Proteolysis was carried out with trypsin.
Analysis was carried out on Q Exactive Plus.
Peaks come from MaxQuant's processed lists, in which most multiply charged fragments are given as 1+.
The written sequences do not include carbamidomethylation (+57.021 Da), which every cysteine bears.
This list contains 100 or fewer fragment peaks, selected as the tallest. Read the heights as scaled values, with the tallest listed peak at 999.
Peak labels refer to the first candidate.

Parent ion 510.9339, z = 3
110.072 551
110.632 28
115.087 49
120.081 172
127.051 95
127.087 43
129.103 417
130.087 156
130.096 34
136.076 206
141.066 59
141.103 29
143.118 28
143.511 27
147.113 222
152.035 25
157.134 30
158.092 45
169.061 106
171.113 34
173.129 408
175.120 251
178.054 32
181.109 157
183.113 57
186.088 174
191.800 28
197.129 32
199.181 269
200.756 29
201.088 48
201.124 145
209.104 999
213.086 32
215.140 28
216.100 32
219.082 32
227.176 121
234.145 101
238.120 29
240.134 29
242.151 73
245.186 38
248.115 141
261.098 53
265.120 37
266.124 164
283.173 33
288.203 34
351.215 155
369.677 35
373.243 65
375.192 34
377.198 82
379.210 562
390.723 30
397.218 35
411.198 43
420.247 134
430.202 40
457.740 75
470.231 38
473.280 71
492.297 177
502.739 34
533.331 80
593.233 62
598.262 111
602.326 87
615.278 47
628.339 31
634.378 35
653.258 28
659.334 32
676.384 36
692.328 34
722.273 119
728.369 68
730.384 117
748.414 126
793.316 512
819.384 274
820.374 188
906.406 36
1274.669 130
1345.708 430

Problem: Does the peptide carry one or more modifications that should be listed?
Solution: None to report.

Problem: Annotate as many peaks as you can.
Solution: y1-H2O = 129.103, y1-NH3 = 130.087, y1 = 147.113, a2 = 158.092, b2-NH3 = 169.061, b2 = 186.088, y4 = 420.247, y5 = 533.331, b6-NH3 = 598.262, b6 = 615.278, y6 = 634.378, y14^2+ = 730.384, y7 = 748.414, y12 = 1274.669, y13 = 1345.708

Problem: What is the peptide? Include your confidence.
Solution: ANASRDPANTISSVK [99%]

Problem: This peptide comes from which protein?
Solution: Chaperone protein HscA (hscA, A0A7H8UE09), residues 72 to 86.

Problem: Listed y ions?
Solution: y1, y4, y5, y6, y7, y12, y13 and y14.